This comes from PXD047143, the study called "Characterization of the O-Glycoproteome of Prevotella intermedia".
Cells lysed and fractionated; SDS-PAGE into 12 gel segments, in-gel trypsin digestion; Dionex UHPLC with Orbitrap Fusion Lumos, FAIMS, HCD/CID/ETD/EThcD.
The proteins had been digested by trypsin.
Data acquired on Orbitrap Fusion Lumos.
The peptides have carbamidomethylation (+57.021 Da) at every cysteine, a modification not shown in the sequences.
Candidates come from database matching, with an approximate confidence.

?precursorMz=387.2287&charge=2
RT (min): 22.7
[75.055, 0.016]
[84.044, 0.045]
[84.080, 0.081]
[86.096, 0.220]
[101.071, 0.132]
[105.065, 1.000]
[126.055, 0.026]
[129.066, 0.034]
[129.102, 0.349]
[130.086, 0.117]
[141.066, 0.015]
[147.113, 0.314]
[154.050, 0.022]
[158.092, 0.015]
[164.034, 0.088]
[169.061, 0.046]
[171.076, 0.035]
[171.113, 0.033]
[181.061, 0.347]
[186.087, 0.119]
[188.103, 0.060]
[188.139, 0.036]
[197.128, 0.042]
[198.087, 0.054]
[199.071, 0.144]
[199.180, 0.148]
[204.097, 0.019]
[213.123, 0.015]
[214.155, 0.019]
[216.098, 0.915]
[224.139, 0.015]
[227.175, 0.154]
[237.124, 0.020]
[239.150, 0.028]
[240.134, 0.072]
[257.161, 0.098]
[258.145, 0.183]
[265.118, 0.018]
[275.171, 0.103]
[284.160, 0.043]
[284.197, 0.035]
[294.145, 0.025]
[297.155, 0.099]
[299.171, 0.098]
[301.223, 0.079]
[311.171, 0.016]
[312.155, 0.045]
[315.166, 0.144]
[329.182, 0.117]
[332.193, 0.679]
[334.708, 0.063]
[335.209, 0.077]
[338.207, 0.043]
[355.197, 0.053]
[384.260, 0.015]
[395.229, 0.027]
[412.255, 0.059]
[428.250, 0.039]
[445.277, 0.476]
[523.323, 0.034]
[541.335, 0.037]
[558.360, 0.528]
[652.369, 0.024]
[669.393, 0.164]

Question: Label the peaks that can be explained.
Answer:
  147.113 y1+
  275.171 y2+
  332.193 y3+
  445.277 y4+
  558.360 y5+
  216.098 b2+
  329.182 b3+
  129.102 y1-H2O+
  130.086 y1-NH3+
  257.161 y2-H2O+
  258.145 y2-NH3+
  315.166 y3-NH3+
  428.250 y4-NH3+
  541.335 y5-NH3+
  669.393 y6-NH3+
  198.087 b2-H2O+
  199.071 b2-NH3+
  311.171 b3-H2O+
  312.155 b3-NH3+
  188.103 a2+
  158.092 int GQ-CO
  171.113 int LG
  186.087 int GQ
  199.180 int LL-CO
  227.175 int LL
  284.197 int LLG
  299.171 int LGQ
  412.255 int QLLG
  84.044 Imm-Q-NH3
  84.080 Imm-K-NH3
  86.096 Imm-L/I
  101.071 Imm-Q

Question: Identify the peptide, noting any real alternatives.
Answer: SQLLGQK
Confidence: 0.99

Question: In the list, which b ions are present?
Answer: b2 and b3.

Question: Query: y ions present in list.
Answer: y1, y2, y3, y4 and y5.

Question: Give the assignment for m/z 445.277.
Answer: At m/z 445.277: y4+, corresponding to the last 4 residues (LGQK), charge 1+.

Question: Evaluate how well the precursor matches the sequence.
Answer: The deviation from the calculated m/z of 387.2294 is -1.9 ppm.